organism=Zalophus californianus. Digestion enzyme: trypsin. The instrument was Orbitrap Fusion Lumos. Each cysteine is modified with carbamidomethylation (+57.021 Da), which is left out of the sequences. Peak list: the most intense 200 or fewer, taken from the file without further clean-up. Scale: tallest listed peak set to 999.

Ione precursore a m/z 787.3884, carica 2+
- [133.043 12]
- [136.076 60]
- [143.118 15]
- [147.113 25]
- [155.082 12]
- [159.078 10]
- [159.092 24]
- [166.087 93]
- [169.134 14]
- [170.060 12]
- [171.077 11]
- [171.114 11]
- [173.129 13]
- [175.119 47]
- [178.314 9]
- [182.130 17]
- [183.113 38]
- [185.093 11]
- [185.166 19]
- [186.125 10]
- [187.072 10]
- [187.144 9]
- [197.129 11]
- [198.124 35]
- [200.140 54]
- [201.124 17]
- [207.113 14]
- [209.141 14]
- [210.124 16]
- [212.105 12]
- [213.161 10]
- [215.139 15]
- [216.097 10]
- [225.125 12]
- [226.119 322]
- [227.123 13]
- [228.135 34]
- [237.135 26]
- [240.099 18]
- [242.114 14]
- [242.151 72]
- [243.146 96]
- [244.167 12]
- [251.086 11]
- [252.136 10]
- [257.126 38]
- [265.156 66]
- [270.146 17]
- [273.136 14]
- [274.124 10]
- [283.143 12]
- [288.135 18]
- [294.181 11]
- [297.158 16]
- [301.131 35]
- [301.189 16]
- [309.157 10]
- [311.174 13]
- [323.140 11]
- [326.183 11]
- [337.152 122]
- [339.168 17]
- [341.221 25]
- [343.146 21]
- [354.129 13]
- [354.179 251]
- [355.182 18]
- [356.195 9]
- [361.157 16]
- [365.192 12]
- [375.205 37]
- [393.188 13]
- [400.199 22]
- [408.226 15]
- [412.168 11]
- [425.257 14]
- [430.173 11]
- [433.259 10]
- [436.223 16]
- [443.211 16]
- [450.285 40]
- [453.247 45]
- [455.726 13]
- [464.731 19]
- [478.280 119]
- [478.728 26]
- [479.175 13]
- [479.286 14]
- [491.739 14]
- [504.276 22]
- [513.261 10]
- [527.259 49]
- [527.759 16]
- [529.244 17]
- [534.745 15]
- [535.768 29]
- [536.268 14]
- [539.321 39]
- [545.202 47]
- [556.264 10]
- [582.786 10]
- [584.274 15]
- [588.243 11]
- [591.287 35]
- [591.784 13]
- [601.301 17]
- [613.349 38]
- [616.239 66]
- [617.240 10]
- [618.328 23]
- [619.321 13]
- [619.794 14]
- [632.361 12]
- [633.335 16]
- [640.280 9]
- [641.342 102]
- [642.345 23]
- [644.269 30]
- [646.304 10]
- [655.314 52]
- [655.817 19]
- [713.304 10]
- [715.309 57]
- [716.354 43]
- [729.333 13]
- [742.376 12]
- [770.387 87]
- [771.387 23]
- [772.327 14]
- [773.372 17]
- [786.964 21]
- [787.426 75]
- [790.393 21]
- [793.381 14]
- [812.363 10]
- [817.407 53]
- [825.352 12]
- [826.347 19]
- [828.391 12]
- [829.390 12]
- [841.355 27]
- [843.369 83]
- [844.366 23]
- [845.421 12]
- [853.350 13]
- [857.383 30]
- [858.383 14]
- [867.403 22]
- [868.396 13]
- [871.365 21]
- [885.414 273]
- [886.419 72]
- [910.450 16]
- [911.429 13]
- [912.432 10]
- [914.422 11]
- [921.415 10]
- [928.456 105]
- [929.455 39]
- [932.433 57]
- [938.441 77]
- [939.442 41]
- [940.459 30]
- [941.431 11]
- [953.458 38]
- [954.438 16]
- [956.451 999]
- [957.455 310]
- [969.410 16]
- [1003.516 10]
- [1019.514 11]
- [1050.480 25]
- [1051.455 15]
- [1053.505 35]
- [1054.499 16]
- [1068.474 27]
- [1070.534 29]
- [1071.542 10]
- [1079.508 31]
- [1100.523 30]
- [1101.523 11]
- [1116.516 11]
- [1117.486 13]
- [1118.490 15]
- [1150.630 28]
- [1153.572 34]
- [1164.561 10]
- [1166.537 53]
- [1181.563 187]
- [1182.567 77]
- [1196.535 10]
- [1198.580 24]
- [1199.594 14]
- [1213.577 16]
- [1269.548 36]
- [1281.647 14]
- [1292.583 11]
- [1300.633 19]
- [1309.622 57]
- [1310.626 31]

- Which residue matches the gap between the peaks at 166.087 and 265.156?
  Spacing 99.069 -> valine (V), residue mass 99.068.

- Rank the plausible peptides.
  IQVHYEDAPQQVF
Chance of being right: 0.99
Competing matches: none found

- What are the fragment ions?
  956.45 = b8, 226.12 = int(PQ), 957.46 = b8 M+1, 885.41 = b7, 354.18 = int(PQQ), 1181.56 = b10, 478.28 = b4, 928.46 = a8, 641.34 = b5, 166.09 = y1, 770.39 = b6, 938.44 = b8-H2O, 1182.57 = b10 M+1, 886.42 = b7 M+1, 242.15 = b2, 265.16 = y2, 136.08 = imm(Y), 1309.62 = b11, 200.14 = int(QV-CO), 655.31 = b11^2, 527.26 = b9^2, 545.20 = int(HYED), 453.25 = int(PQQV), 939.44 = b8-H2O M+1, 450.29 = a4, 929.46 = a8 M+1, 613.35 = a5, 257.13 = int(QQ), 375.21 = y3-H2O, 1053.51 = b9, 301.13 = int(HY), 198.12 = int(PQ-CO), 591.29 = b10^2, 1153.57 = a10, 228.14 = int(QV), 1310.63 = b11 M+1, 478.73 = b8^2, 237.14 = int(VH), 341.22 = b3, 771.39 = b6 M+1, 642.35 = b5 M+1, 618.33 = y5, 867.40 = b7-H2O, 400.20 = int(VHY), 655.82 = b11^2 M+1, 355.18 = int(PQQ) M+1, 529.24 = int(VHYE), 601.30 = y5-NH3, 443.21 = b7^2, 297.16 = int(APQ), 527.76 = b9^2 M+1, 1054.50 = b9 M+1, 209.14 = int(VH-CO), 273.14 = int(HY-CO), 479.29 = b4 M+1, 227.12 = int(PQ) M+1, 591.78 = b10^2 M+1, 225.13 = b2-NH3, 365.19 = int(QVH), 430.17 = int(HYE), 159.08 = int(DA-CO), 646.30 = b11-H2O^2, 187.07 = int(DA), 356.20 = int(QQV)

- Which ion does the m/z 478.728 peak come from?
  The signal at m/z 478.728 is annotated b8^2: the first 8 residues (IQVHYEDA), charge 2+.

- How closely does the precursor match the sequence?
  Taking 787.3859 as the calculated m/z, the error equals +3.2 ppm.

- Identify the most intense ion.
  mz=956.451; ion=b8; description=the first 8 residues (IQVHYEDA), charge 1+